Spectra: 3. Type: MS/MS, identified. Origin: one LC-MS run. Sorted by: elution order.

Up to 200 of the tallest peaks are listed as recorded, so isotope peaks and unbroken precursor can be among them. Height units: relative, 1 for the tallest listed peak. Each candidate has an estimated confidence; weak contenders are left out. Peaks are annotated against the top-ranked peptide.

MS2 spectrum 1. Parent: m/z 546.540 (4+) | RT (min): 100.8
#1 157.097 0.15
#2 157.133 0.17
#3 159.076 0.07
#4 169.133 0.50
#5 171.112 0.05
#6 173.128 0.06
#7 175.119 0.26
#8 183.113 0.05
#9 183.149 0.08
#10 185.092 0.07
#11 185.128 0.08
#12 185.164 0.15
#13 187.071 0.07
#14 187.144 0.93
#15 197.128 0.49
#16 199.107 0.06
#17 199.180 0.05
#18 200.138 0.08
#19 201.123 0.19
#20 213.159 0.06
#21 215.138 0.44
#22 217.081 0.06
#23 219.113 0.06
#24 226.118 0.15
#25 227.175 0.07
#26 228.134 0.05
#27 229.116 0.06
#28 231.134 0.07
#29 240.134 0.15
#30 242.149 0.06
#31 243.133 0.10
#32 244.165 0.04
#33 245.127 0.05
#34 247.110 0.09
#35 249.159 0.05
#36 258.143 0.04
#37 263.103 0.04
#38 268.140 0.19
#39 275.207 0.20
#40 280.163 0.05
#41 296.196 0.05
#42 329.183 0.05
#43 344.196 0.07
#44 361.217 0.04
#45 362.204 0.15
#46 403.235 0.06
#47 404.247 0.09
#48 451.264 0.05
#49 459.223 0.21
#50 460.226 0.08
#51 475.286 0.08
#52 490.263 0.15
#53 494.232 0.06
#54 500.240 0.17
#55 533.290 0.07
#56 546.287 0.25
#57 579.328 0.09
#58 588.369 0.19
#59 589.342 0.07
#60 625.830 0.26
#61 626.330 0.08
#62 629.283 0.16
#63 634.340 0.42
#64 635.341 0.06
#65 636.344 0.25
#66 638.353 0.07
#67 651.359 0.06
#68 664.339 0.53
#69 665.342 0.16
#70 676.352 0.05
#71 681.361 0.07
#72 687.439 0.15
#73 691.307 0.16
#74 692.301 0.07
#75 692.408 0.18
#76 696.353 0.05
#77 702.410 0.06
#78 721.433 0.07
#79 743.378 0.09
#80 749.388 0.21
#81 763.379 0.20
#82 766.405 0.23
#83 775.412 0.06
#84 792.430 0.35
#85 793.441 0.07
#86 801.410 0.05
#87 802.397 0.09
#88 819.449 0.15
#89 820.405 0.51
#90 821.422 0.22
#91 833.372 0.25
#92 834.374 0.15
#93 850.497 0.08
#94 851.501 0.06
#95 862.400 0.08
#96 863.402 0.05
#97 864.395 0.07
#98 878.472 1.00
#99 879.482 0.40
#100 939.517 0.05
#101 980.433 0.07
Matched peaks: y2 +KK (275.207) | y3 +E (404.247) | y4 +E (533.290) | y5 +T (634.340) | y6 +E (763.379) | y7 +G (820.405) | y12^2 (696.353) | b2 +(-17.03)-QR (268.140) | b4 +PE (494.232) | b6 +GI (664.339) | b7 +K (792.430) | b11^2 (625.830) | b14^2 +LGE (775.412) | y4-H2O^2 (258.143) | y7-H2O (802.397) | b14-H2O^2 (766.405) | a6 (636.344) | internal PVF (344.196) | internal PVFD (459.223) | internal PVFD+i (460.226) | b11^2+i (626.330) | y5+i (635.341) | b6+i (665.342)
Candidates, best first:
1. (-17.03)-QRPEGIKPVFDLGETEEKK | 0.99
PTMs: cyclisation to pyroglutamate on the N-terminus; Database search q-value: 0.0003

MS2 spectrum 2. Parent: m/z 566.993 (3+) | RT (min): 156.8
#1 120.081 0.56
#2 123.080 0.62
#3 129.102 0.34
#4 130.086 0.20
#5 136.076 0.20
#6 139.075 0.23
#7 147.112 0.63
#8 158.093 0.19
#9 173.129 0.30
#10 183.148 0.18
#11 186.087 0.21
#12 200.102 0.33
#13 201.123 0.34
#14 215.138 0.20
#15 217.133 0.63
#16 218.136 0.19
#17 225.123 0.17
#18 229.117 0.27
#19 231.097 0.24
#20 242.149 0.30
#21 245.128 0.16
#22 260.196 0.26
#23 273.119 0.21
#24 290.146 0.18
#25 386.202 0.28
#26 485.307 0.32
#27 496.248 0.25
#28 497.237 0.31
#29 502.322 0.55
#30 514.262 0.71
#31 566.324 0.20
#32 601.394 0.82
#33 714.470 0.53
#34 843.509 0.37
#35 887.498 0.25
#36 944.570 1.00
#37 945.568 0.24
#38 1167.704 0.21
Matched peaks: y1 +K (147.112) | y2 +L (260.196) | y4 +EI (502.322) | y5 +V (601.394) | y6 +L (714.470) | y7 +E (843.509) | y8 +T (944.570) | b2 +IS (201.123) | b4 +NA (386.202) | b5 +Q (514.262) | y1-H2O (129.102) | y1-NH3 (130.086) | y10-H2O (1167.704) | b5-H2O (496.248) | b5-NH3 (497.237) | a2 (173.129) | internal NA-CO (158.093) | internal NA (186.087) | internal AQ (200.102) | internal VE (229.117) | internal TE (231.097) | internal QL (242.149) | internal SNA (273.119) | y8+i (945.568)
Candidates, best first:
1. ISNAQLQTELVEILK | 0.99
PTMs: none; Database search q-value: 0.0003

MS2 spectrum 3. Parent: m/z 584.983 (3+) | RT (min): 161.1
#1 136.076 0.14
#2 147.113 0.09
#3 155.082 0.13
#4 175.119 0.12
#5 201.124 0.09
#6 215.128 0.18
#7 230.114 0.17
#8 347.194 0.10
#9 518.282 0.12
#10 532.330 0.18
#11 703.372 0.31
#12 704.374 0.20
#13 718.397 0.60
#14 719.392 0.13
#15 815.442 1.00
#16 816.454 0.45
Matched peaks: y1 +R (175.119) | y4 +MLL (532.330) | y6 +GE (718.397) | y7 +P (815.442) | b2 +TQ (230.114) | b6-NH3 (703.372) | internal PG (155.082) | Imm-Y (136.076) | b6-NH3+i (704.374)
Candidates, best first:
1. TQITYLAFPGEMLLR | 0.90
PTMs: none; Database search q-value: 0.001

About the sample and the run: organism=Mus musculus. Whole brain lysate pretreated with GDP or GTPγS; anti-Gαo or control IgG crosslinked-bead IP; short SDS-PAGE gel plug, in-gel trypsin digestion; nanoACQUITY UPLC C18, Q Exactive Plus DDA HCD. Sample details: material: whole brain lysate immunoprecipitate; treatment: anti-Gαo IP, GDP; dose: 100 µM nucleotide; extract: gel plug in-gel tryptic digest. The peptides result from digestion with trypsin. The peptides were measured on Q Exactive Plus.